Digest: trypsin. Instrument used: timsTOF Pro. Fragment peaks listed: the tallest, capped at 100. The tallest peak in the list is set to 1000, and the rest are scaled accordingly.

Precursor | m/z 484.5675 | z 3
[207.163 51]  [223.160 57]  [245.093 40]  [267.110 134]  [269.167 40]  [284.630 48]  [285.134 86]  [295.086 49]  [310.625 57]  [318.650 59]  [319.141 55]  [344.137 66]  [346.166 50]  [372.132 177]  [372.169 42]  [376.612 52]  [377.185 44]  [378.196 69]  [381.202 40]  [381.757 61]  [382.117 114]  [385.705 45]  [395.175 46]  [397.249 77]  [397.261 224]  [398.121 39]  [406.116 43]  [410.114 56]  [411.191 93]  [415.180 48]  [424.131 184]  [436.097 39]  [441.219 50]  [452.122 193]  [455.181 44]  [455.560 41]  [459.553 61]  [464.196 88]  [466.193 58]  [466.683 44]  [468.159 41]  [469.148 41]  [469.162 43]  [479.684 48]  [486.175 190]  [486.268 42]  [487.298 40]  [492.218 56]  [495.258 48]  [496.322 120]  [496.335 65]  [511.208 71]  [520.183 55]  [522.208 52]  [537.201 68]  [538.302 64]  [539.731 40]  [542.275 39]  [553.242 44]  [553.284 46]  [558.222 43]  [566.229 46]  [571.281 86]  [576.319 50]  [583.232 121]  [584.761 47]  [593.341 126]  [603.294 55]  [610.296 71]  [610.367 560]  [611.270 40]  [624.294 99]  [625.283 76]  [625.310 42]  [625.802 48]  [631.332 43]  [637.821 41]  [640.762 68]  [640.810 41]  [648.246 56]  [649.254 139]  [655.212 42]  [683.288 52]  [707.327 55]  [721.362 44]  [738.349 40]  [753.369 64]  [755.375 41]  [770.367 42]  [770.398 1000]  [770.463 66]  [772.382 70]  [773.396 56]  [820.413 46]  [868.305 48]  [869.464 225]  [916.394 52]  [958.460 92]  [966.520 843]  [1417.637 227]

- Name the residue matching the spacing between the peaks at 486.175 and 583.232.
  Subtraction gives 97.057, which matches the residue mass of proline (P) (97.053).

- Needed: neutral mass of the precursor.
  M = (m/z − 1.00728) × 3 = 1450.681 Da.

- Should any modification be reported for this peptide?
  Yep: carbamidomethylation on C4 and carbamidomethylation on C7.

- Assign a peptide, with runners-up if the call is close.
  NPNC[Carbamidomethyl]PVC[Carbamidomethyl]NVHLK
Est. probability: 99%

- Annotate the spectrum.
  397.261 -> y3, 496.322 -> y4, 610.367 -> y5, 770.398 -> y6, 385.705 -> y6(2+), 869.464 -> y7, 966.520 -> y8, 486.175 -> b4, 583.232 -> b5, 593.341 -> y5-17, 753.369 -> y6-17, 377.185 -> y6-17(2+), 468.159 -> b4-18, 469.148 -> b4-17, 372.132 -> int PNC[Carbamidomethyl], 511.208 -> int C[Carbamidomethyl]NVH, 707.327 -> int PVC[Carbamidomethyl]NVH

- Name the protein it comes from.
  E3 ubiquitin-protein transferase MAEA (EDS130_LOCUS2757, A0A813PSJ2, Adineta ricciae), residues 341 to 352 (shared; other genes: 6).

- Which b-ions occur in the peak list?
  b4 and b5.

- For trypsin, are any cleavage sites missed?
  Missed sites: 0.

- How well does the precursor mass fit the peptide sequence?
  Since the calculated m/z is 484.5676, the error works out to -0.2 ppm.